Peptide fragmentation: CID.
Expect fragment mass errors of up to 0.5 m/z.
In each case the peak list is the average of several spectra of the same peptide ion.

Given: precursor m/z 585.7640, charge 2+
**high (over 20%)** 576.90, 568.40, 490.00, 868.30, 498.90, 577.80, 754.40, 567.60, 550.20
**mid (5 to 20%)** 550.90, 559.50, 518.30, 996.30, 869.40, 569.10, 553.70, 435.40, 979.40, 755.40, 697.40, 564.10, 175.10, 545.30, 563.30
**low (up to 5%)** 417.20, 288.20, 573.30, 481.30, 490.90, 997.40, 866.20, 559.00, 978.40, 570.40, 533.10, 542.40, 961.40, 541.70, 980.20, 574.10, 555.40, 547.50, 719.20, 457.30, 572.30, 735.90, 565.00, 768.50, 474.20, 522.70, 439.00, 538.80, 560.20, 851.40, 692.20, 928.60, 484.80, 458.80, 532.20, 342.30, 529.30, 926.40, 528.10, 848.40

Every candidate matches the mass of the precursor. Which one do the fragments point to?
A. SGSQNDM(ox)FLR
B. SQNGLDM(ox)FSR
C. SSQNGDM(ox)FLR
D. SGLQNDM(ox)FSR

Answer: C
The b and y ion matches total 8 for A, 3 for B, 12 for C and 4 for D.

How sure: very high
Assigned peaks: 576.90: prec-H2O 2+ | 490.00: y8-H2O 2+ | 868.30: y7 | 498.90: y8 2+ | 754.40: y6 | 996.30: b9 or y8 | 869.40: y7 isotope | 435.40: y3 | 755.40: y6 isotope | 697.40: y5 | 417.20: b4 | 288.20: y2 | 719.20: b7-NH3 | 572.30: b6-NH3 | 474.20: b5 | 851.40: y7-NH3